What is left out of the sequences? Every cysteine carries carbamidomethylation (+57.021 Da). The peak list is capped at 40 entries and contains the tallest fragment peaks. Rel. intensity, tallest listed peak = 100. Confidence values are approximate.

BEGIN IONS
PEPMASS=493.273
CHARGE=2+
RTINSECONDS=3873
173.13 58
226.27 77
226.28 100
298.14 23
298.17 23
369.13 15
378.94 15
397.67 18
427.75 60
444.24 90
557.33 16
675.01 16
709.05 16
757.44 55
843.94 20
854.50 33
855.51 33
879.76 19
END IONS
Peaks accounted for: {"y4": 444.24, "y5 +L": 557.33, "y7 +SL": 757.44, "y8 +P": 854.50, "y8^2+": 427.75, "internal PAE": 298.14, "internal PSL": 298.17, "y8 M+1": 855.51}
First choice: MPSLLPAEK
Confidence: 0.99
Modifications: none; Theoretical neutral mass: 984.5314 Da; Share of listed intensity explained: 49%; Order not shown by the fragments: S3-L4, P6-K9

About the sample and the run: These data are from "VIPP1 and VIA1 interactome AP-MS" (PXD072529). Organisms in this study: Synechocystis sp. PCC 6803 and Chlamydomonas reinhardtii. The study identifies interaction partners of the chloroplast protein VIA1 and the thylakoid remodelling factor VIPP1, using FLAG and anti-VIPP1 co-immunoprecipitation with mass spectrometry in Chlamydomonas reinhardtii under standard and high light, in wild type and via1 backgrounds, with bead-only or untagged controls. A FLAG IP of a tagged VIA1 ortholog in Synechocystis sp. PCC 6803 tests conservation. Experimental condition: extract: co-immunoprecipitation eluate, in-gel trypsin digest. Peptides were generated by digestion with trypsin. The method of fragmentation was HCD.